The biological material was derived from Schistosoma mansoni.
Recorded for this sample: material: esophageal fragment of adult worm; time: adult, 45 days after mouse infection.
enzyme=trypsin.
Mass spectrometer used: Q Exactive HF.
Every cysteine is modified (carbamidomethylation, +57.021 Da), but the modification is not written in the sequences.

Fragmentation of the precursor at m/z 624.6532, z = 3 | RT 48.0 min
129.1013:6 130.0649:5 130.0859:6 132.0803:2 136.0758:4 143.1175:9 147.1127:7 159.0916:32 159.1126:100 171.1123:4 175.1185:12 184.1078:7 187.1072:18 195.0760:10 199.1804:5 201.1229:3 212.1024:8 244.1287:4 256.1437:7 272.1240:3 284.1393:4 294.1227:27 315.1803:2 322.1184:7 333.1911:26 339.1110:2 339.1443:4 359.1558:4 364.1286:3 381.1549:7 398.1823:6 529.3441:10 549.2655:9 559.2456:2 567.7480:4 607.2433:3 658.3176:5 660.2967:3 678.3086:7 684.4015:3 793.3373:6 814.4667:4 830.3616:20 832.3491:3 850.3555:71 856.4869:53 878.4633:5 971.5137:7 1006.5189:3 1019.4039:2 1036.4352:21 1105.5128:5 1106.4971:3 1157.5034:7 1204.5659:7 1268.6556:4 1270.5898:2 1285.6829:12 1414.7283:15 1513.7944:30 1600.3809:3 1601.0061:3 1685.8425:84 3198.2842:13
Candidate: SVGDVESARDPTELLQR
ID confidence: 99%
Share of listed intensity explained: 46%; Backbone bonds with an ion: 9 of 16; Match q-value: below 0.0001; Measured neutral mass: 1870.938 Da; Stretches of unproven order: S1-V2, S7-R9, P11-E13, L14-Q16
Ions assigned:
a2+	159.1126
y1+	175.1185
b2+	187.1072
b3+	244.1287
VGD internal	272.1240
b4+	359.1558
y4+	529.3441
y7+	856.4869
y8+	971.5137
y11-NH3+	1268.6556
y11+	1285.6829
y12+	1414.7283
y13+	1513.7944
y15+	1685.8425
Looks chimeric with: NPWGDESEWK, 2+, precursor 624.27. Ions: y1+ 147.1127, b2+ 212.1024, y2+ 333.1911, b3+ 398.1823, y4+ 549.2655, y5+ 678.3086, y6+ 793.3373, y7+ 850.3555, y8+ 1036.4352